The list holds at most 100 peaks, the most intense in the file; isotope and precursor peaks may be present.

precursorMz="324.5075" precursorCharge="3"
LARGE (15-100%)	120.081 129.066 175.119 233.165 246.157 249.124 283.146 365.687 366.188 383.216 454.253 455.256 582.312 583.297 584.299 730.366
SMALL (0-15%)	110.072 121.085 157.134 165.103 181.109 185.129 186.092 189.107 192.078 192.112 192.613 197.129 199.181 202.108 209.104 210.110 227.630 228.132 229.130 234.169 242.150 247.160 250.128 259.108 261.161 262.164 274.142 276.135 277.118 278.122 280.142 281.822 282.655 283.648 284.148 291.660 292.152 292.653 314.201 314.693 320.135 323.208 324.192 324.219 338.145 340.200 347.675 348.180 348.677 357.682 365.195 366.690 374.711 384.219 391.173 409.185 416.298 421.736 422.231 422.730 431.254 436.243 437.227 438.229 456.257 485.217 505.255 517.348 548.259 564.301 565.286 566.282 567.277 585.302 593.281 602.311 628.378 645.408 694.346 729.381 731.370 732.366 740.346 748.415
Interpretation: GALFQ[+0.9840]AHAR (prob. 0.99)
Mods: deamidation on Q5 | Calculated monoisotopic mass: 970.4985 Da | Precursor mass error: +2.3 ppm | Share of listed intensity explained: 79% | Backbone bonds with an ion: 7 of 8 | Residues the ladder does not order: G1-A2
What each peak is: 110.072 -> Imm-H, 120.081 -> Imm-F, 121.085 -> Imm-F iso1, 129.066 -> b2, 157.134 -> int. AL-CO, 175.119 -> y1, 181.109 -> int. AH-CO, 185.129 -> int. AL, 192.112 -> y3^2, 192.613 -> y3^2 iso1, 209.104 -> int. AH, 210.110 -> int. AH iso1, 227.630 -> y4^2, 228.132 -> y4^2 iso1, 229.130 -> y2-NH3, 233.165 -> int. LF-CO, 234.169 -> int. LF-CO iso1, 242.150 -> b3, 246.157 -> y2, 247.160 -> y2 iso1, 249.124 -> int. FQ[+0.9840]-CO, 250.128 -> int. FQ[+0.9840]-CO iso1, 261.161 -> int. LF, 262.164 -> int. LF iso1, 277.118 -> int. FQ[+0.9840], 278.122 -> int. FQ[+0.9840] iso1, 280.142 -> int. AHA, 281.822 -> y7^3, 292.152 -> y5^2, 292.653 -> y5^2 iso1, 338.145 -> int. Q[+0.9840]AH, 365.687 -> y6^2, 366.188 -> y6^2 iso1, 366.690 -> y6^2 iso2, 383.216 -> y3, 384.219 -> y3 iso1, 409.185 -> int. Q[+0.9840]AHA, 422.231 -> y7^2, 422.730 -> y7^2 iso1, 436.243 -> y4-H2O, 437.227 -> y4-NH3, 438.229 -> y4-NH3 iso1, 454.253 -> y4, 455.256 -> y4 iso1, 456.257 -> y4 iso2, 485.217 -> int. FQ[+0.9840]AH, 583.297 -> y5, 584.299 -> y5 iso1, 585.302 -> y5 iso2, 730.366 -> y6, 731.370 -> y6 iso1, 732.366 -> y6 iso2

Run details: Sampled organism(s): Homo sapiens. Peptides were generated by digestion with trypsin. Tandem mass spectra were obtained by HCD.